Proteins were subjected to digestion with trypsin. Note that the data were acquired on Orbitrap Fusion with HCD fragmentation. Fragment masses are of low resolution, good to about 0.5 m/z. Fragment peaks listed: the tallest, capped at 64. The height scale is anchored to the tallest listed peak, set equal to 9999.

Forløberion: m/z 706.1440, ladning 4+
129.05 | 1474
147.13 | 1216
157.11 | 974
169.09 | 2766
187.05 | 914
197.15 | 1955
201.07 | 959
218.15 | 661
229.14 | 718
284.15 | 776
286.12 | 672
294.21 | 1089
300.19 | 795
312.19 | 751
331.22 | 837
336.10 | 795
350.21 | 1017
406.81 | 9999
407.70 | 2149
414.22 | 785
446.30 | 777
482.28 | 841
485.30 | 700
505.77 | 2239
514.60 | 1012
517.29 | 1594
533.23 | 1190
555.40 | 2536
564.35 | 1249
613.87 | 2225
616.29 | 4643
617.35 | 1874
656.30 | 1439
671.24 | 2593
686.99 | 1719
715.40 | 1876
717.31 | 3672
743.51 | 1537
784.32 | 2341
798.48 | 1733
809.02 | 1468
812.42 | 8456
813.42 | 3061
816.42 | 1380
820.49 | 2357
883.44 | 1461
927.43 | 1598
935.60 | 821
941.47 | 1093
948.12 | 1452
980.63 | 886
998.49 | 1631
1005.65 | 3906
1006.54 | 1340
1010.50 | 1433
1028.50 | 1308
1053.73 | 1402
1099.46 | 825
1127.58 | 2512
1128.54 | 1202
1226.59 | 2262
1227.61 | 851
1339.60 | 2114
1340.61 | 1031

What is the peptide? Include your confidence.
FRDNPSPLTVVLGKDIAGEPVVADLAK
Estimated confidence: 0.99

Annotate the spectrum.
129.05: y1-18, 147.13: y1, 218.15: y2, 286.12: b2-18, 331.22: y3, 406.81: y8^2+, 446.30: y4, 517.29: y5, 533.23: b4, 564.35: b10^2+, 613.87: b11^2+, 616.29: y6, 617.35: y6 isotope, 715.40: y7, 717.31: b6, 798.48: y16^2+, 812.42: y8, 813.42: y8 isotope, 820.49: b15^2+, 927.43: b8, 941.47: y9, 948.12: y19^2+, 998.49: y10, 1005.65: b19^2+, 1010.50: b9-18, 1028.50: b9, 1127.58: b10, 1128.54: b10 isotope, 1226.59: b11, 1227.61: b11 isotope, 1339.60: b12, 1340.61: b12 isotope

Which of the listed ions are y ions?
y1, y2, y3, y4, y5, y6, y7, y8, y9, y10, y16 and y19.

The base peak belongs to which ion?
The signal at m/z 406.81 corresponds to y8^2+, namely the last 8 residues (PVVADLAK), charge 2+.

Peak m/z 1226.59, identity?
It is b11 at m/z 1226.59: the first 11 residues (FRDNPSPLTVV), charge 1+.

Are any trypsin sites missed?
After R2 and K14; 2 in total.